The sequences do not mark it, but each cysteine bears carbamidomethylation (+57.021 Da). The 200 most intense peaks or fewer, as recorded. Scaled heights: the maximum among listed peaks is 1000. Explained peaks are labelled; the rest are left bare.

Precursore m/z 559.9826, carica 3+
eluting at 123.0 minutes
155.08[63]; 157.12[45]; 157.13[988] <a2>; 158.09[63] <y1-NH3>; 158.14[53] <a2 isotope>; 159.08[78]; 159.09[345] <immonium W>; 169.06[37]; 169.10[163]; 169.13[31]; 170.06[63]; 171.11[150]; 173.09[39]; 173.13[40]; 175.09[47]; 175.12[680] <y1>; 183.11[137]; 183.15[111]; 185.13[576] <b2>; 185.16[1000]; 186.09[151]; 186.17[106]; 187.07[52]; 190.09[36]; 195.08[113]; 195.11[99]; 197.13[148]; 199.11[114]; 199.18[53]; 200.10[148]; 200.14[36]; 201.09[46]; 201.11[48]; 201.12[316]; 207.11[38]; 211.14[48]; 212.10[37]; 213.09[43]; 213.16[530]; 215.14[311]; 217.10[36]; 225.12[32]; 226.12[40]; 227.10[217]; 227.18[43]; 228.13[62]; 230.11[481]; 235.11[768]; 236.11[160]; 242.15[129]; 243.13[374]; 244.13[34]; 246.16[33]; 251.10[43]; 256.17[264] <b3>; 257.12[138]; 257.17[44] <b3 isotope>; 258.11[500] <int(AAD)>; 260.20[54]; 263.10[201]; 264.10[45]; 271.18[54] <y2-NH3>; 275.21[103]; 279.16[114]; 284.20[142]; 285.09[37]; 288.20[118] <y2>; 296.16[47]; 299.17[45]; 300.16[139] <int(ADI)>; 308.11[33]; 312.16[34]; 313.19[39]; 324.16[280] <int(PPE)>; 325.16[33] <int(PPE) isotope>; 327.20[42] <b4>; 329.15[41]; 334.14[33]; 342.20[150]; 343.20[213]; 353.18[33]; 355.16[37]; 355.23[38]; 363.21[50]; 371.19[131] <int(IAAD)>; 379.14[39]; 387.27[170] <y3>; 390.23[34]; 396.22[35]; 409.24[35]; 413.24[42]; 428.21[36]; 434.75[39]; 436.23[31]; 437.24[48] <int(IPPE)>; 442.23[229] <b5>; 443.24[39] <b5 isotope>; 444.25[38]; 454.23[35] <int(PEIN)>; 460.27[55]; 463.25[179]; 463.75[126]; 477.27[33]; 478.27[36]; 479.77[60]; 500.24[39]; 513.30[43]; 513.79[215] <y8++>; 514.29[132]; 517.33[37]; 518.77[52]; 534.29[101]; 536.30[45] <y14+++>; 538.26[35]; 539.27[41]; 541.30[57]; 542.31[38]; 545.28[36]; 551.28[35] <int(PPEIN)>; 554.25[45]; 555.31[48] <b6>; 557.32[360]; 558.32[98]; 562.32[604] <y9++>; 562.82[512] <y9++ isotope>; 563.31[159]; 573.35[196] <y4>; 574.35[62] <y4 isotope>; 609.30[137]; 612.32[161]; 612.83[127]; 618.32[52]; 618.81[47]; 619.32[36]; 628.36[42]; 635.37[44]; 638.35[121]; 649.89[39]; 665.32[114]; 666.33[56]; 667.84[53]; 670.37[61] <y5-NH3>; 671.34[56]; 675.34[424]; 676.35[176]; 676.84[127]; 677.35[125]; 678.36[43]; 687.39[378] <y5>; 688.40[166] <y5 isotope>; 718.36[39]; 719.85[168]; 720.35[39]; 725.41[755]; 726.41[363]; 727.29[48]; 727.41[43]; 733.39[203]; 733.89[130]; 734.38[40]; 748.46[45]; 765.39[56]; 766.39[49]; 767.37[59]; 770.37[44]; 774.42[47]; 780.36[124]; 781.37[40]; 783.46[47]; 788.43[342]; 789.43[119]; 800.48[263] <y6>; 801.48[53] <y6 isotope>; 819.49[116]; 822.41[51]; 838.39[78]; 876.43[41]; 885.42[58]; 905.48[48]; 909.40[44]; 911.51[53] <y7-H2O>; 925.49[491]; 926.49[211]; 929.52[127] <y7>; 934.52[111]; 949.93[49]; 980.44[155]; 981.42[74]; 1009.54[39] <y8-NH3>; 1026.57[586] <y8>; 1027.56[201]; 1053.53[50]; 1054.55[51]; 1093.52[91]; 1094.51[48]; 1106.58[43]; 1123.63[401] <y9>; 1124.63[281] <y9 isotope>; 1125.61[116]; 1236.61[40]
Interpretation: AIAADIPPEINWVIR (very high, 99%)
Modified residues: none
Molecular formula: C78H124N20O21
Calculated mass: 1676.9250 Da
Error: +0.6 ppm
Matched intensity: 34%
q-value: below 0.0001
Organism: Ruegeria pomeroyi
Observed mass: 1676.926 Da
Probable co-eluting peptide: TQLVAALAEDMGSDKK (3+, m/z 559.62): b2 230.11, y2 275.21, b3 343.20, y3 390.23, y4 477.27, y5 534.29, y6 665.32, y7 780.36, y8 909.40, y9 980.44, y10 1093.52

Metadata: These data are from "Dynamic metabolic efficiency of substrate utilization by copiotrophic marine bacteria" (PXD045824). The study's record names Alteromonas macleodii and Ruegeria pomeroyi DSS-3. Sample conditions: strain: DSS-3; material: cells; medium: glucose + acetate. Protease for the digest: trypsin. The mass spectrometer used for acquisition was Orbitrap Fusion.